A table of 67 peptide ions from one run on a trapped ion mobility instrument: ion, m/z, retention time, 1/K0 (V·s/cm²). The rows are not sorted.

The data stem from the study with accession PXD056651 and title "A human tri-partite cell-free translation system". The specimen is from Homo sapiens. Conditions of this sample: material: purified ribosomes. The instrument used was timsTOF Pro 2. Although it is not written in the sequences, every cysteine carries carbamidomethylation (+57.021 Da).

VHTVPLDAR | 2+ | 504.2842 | 23.6 min | 0.859
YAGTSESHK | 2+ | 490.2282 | 5.8 min | 0.786
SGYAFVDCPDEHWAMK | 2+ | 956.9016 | 66.6 min | 1.142
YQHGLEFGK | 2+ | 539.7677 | 27.6 min | 0.860
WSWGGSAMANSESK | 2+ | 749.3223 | 55.8 min | 0.997
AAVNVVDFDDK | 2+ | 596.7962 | 55.5 min | 0.891
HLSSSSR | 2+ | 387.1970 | 1.6 min | 0.736
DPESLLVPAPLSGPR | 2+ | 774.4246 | 89.0 min | 1.014
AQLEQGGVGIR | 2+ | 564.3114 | 34.8 min | 0.900
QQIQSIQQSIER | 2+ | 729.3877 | 44.8 min | 0.993
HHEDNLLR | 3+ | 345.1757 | 11.9 min | 0.694
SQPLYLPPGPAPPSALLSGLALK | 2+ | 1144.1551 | 104.5 min | 1.294
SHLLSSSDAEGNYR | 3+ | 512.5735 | 26.1 min | 0.789
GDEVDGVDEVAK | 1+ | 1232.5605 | 33.9 min | 1.537
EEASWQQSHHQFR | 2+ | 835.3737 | 19.5 min | 1.030
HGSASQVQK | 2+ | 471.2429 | 2.1 min | 0.775
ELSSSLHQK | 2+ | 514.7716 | 12.5 min | 0.856
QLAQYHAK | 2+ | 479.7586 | 10.5 min | 0.843
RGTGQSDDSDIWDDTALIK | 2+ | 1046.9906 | 70.7 min | 1.158
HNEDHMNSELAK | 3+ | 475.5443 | 11.2 min | 0.803
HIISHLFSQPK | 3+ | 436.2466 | 39.3 min | 0.810
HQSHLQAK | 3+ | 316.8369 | 1.4 min | 0.672
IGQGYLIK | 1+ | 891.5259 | 44.1 min | 1.170
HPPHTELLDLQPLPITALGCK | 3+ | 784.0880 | 89.5 min | 0.923
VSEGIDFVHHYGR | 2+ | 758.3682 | 42.9 min | 1.046
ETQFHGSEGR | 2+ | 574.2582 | 9.5 min | 0.872
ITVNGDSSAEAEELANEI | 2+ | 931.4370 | 83.9 min | 1.113
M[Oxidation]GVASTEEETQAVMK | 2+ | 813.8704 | 39.8 min | 1.031
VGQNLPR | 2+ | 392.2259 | 17.9 min | 0.723
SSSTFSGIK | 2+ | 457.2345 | 26.2 min | 0.763
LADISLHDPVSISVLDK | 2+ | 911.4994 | 84.2 min | 1.117
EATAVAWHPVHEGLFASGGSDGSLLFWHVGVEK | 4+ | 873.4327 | 94.1 min | 1.061
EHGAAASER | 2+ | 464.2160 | 1.9 min | 0.776
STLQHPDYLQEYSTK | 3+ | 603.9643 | 53.9 min | 0.855
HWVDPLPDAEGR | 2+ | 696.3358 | 54.7 min | 0.973
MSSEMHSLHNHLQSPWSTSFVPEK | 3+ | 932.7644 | 61.2 min | 1.034
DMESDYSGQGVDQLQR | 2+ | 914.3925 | 48.9 min | 1.069
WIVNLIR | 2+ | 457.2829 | 83.2 min | 0.793
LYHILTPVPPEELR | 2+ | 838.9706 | 74.1 min | 1.090
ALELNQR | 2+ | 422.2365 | 24.2 min | 0.778
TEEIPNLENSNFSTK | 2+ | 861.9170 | 62.2 min | 1.056
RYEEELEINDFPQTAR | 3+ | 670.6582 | 61.7 min | 0.943
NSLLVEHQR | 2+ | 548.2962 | 19.8 min | 0.880
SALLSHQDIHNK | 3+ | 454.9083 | 16.7 min | 0.754
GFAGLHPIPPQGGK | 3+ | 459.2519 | 46.9 min | 0.710
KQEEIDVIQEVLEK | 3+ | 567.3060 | 80.2 min | 0.773
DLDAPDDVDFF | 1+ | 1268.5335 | 104.3 min | 1.544
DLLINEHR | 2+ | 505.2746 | 24.1 min | 0.846
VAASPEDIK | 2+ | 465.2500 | 23.9 min | 0.792
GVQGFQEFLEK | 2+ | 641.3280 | 73.6 min | 0.955
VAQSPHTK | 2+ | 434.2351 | 4.4 min | 0.763
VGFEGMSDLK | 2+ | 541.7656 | 57.8 min | 0.879
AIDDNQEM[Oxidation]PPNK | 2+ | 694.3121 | 16.6 min | 0.918
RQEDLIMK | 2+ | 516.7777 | 23.6 min | 0.870
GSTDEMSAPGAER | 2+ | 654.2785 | 21.0 min | 0.887
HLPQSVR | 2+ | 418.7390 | 12.4 min | 0.786
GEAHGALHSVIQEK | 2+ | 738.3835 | 20.2 min | 1.043
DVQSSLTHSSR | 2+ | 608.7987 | 18.6 min | 0.932
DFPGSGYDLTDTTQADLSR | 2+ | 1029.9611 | 75.0 min | 1.152
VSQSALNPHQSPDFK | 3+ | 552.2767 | 34.5 min | 0.882
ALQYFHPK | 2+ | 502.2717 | 31.3 min | 0.839
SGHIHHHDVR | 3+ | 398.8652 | 1.6 min | 0.710
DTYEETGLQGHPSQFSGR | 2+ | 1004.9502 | 40.5 min | 1.156
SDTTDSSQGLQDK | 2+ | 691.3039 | 13.0 min | 0.938
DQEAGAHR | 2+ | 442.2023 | 1.7 min | 0.756
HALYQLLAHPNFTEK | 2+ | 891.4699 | 64.6 min | 1.121
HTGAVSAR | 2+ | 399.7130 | 5.5 min | 0.740